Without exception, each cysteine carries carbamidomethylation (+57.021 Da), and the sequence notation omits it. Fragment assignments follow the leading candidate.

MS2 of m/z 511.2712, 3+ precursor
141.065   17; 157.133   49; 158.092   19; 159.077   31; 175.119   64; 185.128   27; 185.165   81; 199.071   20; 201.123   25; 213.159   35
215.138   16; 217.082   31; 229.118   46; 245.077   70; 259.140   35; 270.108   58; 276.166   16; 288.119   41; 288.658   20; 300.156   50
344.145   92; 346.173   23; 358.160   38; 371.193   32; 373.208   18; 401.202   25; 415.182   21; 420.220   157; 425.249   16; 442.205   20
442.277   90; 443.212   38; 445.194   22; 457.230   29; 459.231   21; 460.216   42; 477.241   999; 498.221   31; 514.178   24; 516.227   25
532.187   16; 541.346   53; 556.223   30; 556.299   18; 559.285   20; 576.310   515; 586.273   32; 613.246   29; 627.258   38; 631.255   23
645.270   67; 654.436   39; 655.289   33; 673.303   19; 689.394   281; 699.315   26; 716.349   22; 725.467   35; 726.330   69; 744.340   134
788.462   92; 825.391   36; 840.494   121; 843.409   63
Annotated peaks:
b(2)-18	141.065
y(1)-17	158.092
b(2)	159.077
y(1)	175.119
internal VL-28	185.165
internal SE-18	199.071
internal ID-28	201.123
internal VL	213.159
internal SE	217.082
internal ID	229.118
internal DE	245.077
y(2)-17	259.140
b(3)-18	270.108
y(2)	276.166
b(3)	288.119
y(6)(2+)	288.658
internal DEV	344.145
y(3)-17	346.173
internal EID	358.160
a(4)	373.208
b(4)	401.202
y(4)	420.220
internal DEVV	443.212
internal SEID	445.194
internal IDEV	457.230
y(5)-18	459.231
y(5)-17	460.216
y(5)	477.241
b(5)-18	498.221
b(5)	516.227
y(6)-17	559.285
y(6)	576.310
b(6)-18	627.258
b(6)	645.270
y(7)	689.394
a(7)	716.349
b(7)-18	726.330
b(7)	744.340
y(8)	788.462
b(8)-18	825.391
b(8)	843.409
ID: ASEIDEVVLVGGSTR 99%
Mods: none
Formula: C64H110N18O25
Calculated mass: 1530.7890 Da
Mass error: +1.8 ppm
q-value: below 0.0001
Protein: Chaperone protein DnaK (dnaK, Q6MNF8)
Protein positions: 323-337
Species: Bdellovibrio bacteriovorus
Measured neutral mass: 1530.792 Da

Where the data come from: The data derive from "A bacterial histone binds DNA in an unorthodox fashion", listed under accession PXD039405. Sample details: organism: Bdellovibrio bacteriovorus; material: cells; extract: whole cell extract; method: Q Exactive, HCD, 120 min gradient. The peptides come from proteins digested with trypsin. Fragmentation technique: HCD.